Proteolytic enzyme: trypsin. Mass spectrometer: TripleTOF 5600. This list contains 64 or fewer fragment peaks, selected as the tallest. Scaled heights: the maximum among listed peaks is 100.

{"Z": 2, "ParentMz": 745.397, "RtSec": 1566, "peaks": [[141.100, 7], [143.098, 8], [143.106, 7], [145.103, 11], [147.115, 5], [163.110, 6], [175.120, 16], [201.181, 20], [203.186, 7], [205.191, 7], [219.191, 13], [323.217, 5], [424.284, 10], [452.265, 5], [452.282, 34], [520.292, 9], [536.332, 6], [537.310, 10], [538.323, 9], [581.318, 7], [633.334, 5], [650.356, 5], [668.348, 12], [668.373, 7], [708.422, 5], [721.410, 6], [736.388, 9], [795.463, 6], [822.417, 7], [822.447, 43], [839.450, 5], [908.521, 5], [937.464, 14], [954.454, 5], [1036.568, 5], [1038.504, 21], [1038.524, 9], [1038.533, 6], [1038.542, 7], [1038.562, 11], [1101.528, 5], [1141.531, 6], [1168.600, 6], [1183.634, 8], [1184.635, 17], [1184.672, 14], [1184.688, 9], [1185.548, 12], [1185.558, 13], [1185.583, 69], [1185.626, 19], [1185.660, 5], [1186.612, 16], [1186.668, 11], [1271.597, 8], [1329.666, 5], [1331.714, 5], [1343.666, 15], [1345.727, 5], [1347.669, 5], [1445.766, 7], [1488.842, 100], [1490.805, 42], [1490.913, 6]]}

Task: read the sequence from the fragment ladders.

For the precursor at m/z 745.397 in charge state 2+, the neutral mass is 1488.779 Da.

The y series is read from the C-terminus and starts from water plus a proton (19.018):
y1 175.120: +156.102 = R
y ion 650.356: +475.236 = a gap, left open
y ion 721.410: +71.054 = A
y ion 822.447: +101.037 = T
y ion 937.464: +115.017 = D
y ion 1038.524: +101.060 = T
The last y ion falls 451.26 short of MH+, which corresponds to F with the terminal +304.21

Start at 1.007 (a proton) and follow the b series from the N-terminus:
b1 452.282: +451.275 = F with the terminal +304.21
b3 668.348: +216.066 = a gap consistent with D + T, or E + S

The steps fix [+304.2054]-FTDTA(475.236 Da)R, where a mass stands for residues that they leave open.

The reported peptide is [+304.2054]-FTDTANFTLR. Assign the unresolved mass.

Gap 475.236 -> NFTL (475.243)
The peptide's calculated mass is 1488.788 Da.

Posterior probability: 99%
Interpreted peaks: 175.120 [y1], 424.284 [a1], 452.282 [b1], 633.334 [y5-NH3], 650.356 [y5], 668.348 [b3], 721.410 [y6], 736.388 [precursor-H2O^2+], 822.417 [b5-H2O], 822.447 [y7], 937.464 [y8], 1038.524 [y9], 1185.583 [b8-NH3]